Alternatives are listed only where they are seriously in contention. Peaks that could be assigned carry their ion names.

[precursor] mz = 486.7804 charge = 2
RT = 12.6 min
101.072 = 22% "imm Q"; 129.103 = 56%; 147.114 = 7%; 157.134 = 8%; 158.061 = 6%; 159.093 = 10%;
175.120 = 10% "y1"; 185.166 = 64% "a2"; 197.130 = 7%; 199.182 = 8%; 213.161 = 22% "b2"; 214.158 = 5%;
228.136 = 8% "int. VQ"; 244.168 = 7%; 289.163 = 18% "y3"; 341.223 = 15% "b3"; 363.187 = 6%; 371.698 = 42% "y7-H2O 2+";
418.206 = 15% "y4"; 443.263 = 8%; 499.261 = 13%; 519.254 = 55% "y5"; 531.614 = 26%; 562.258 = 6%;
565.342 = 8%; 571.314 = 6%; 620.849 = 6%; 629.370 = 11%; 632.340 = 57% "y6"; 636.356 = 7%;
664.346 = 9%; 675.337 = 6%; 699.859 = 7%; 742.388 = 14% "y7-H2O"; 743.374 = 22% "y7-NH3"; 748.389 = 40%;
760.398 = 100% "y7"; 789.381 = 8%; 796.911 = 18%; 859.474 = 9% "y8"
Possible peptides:
#1 LVQLTEGGR (99%)
Mods: none; Molecular formula: C41H73N13O14; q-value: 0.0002; Protein: RmlC-like jelly roll fold (DEACI_1730, A0A8S0Y3Z5); Organism: Acididesulfobacillus acetoxydans; Residues the ladder does not order: none

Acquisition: Sample from Acididesulfobacillus acetoxydans. Sample details: strain: DSM 29876; material: cells; medium: anoxic basal medium with glycerol and yeast extract; time: mid-exponential phase; treatment: nitrate as electron acceptor (20 mM nitrate). The proteins underwent trypsin digestion. Mass spectrometer: Orbitrap Exploris 480. Fragmentation method: HCD.